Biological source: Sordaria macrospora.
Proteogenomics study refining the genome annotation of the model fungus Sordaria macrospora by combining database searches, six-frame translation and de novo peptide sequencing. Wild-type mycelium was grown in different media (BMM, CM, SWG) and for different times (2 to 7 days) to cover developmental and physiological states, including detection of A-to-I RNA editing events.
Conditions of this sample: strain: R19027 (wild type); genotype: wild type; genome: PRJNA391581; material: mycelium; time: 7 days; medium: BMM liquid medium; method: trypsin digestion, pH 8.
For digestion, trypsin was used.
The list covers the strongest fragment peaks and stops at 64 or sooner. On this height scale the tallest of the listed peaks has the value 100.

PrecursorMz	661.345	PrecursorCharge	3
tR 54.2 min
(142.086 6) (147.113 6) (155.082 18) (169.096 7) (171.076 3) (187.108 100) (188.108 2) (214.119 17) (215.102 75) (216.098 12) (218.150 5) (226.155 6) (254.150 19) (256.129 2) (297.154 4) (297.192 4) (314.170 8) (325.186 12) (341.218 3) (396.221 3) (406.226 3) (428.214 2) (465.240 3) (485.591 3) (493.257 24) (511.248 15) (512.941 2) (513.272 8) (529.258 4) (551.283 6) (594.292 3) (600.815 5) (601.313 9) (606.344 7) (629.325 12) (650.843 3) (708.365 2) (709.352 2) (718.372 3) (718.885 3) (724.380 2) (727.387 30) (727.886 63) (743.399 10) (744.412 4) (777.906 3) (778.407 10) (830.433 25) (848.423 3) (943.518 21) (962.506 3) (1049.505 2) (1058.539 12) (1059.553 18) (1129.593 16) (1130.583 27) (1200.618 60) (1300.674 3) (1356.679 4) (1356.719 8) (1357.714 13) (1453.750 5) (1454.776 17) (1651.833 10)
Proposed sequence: DVVNTPGVAADLSHISSTAK 0.99
PTMs: none; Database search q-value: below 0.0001; Neutral mass: 1981.013 Da; Stretches of unproven order: D1-V2, G7-V8, S17-T18
Explained peaks: y1 147.113, y2 218.150, y4 406.226, y5 493.257, y6 606.344, y7 743.399, y8 830.433, y9 943.518, y10 1058.539, y11 1129.593, y12 1200.618, y12++ 600.815, y14 1356.719, y15 1453.750, y15++ 727.387, y16++ 777.906, b2 215.102, b3 314.170, b4 428.214, b5 529.258, y15-H2O++ 718.372, y15-NH3++ 718.885, y17-NH3 1651.833, b5-H2O 511.248, a2 187.108, internal PG 155.082, internal VN 214.119, internal NT 216.098, internal PGV 254.150, internal TPG 256.129, internal PGVA 325.186, internal PGVAA 396.221, y14 M+1 1357.714